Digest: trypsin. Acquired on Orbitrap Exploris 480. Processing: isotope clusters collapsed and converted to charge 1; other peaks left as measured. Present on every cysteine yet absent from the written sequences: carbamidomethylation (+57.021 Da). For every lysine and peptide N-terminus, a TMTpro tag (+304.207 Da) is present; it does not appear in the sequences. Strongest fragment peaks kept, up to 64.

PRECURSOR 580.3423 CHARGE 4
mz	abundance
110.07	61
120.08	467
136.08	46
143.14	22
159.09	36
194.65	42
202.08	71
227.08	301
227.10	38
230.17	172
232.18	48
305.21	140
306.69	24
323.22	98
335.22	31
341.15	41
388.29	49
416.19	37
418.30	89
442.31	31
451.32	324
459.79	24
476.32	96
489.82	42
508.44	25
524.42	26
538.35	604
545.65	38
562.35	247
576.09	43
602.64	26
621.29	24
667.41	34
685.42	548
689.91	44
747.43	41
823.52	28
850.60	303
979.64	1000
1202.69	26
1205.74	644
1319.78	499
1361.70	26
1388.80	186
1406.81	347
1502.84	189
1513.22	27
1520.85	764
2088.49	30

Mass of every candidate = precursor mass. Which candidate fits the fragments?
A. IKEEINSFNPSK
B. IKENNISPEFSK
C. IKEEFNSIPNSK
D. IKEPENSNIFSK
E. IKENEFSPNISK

The answer is D.

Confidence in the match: almost certain
Ion assignments:
y1	451.32
y2	538.35
y3	685.42
b1	418.30
b2	850.60
b3	979.64
b5	1205.74
b6	1319.78
b7	1406.81
b8	1520.85
y3-H2O	667.41
b7-H2O	1388.80
b8-H2O	1502.84
prec-NH3++++	576.09
internal NS	202.08
internal EP	227.10
internal PEN	341.15
internal KE	562.35
immonium F	120.08
intact tag	305.21